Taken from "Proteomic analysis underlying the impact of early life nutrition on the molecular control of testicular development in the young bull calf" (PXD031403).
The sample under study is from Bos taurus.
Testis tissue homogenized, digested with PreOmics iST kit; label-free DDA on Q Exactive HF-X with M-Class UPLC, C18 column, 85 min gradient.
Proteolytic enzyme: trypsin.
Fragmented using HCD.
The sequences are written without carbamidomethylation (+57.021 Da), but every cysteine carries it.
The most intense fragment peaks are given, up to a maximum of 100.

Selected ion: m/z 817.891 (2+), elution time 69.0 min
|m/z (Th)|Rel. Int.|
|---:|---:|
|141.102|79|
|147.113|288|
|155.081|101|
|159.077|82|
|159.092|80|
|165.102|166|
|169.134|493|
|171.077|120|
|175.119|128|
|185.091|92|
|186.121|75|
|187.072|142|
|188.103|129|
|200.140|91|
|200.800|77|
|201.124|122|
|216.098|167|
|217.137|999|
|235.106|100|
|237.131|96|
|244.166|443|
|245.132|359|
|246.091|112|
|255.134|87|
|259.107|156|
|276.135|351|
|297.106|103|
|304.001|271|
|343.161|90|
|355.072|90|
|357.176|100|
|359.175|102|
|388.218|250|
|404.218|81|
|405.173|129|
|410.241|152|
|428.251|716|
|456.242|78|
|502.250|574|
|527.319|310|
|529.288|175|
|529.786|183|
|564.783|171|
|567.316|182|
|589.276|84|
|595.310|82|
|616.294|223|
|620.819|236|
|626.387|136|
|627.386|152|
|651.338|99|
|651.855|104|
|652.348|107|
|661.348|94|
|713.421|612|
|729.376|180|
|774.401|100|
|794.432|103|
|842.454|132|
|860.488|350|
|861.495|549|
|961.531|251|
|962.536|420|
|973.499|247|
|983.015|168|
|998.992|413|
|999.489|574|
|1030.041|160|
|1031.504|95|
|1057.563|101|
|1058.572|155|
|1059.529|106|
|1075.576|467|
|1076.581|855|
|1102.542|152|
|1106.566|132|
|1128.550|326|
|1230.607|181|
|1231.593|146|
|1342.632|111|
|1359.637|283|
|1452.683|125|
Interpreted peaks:
* 147.11 = y1+
* 502.25 = y4+
* 616.29 = y5+
* 729.38 = y6+
* 842.45 = y7+
* 973.50 = y8+
* 1102.54 = y9+
* 1230.61 = y11+
* 276.14 = b2+
* 405.17 = b3+
* 1359.64 = b12+
* 1342.63 = y12-NH3+
* 259.11 = b2-NH3+
Rank 1: FQEGAEMLLNPEEK
Confidence: 0.99
Alternatives: n/a
Modified residues: none; Explained intensity: 17%; Residues the ladder does not order: F1-Q2, G4-A5, P11-E12